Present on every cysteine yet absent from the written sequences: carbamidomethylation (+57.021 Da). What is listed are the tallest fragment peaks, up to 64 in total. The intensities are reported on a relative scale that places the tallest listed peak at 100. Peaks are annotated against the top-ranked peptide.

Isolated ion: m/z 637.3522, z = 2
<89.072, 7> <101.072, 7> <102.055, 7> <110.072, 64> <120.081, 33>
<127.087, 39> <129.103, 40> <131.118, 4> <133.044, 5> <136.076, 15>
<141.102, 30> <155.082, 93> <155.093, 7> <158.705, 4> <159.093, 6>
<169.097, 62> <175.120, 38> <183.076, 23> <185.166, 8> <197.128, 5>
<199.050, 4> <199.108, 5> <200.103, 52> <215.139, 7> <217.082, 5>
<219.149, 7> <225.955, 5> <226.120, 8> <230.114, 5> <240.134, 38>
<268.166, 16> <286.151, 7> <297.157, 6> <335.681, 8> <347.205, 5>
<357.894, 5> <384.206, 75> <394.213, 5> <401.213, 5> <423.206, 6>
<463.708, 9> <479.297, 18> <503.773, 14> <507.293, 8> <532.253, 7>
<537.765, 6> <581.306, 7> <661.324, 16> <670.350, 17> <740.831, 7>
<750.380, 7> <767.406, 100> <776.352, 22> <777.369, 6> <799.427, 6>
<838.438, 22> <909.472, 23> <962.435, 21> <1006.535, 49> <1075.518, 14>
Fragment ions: 175.12 (y1); 401.21 (y3); 670.35 (y6); 335.68 (y6(2+)); 767.41 (y7); 384.21 (y7(2+)); 838.44 (y8); 909.47 (y9); 1006.54 (y10); 503.77 (y10(2+)); 155.08 (b2); 268.17 (b3); 507.29 (b6); 286.15 (y2-H2O); 750.38 (y7-NH3); 347.21 (b4-H2O); 127.09 (a2); 479.30 (a6); 141.10 (internal-PA-CO); 169.10 (internal-PA); 199.11 (internal-PT); 240.13 (internal-PAA); 102.06 (imm(E))
Rank 1: GPLPAAPPTAPER (0.99)
Chemical formula: C57H92N16O17
Calculated mass: 1272.6826 Da
Share of listed intensity explained: 60%
Backbone bonds with an ion: 8 of 12
Protein: Reticulon-4 (Rtn4, Q99P72)
Position in protein: 90-102
Species: Mus musculus
Stretches of unproven order: G1-P2, P8-A10, P11-E12

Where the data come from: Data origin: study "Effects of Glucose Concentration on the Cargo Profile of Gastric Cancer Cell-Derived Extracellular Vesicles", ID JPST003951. Sample source (organism): Mus musculus. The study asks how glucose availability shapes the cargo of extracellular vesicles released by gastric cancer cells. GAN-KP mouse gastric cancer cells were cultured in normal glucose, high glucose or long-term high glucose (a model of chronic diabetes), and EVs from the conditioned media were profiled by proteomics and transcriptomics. Sample details: strain: GAN-KP gastric cancer cells; material: extracellular vesicles from conditioned medium. Protein cleavage by trypsin. Which instrument? Q Exactive.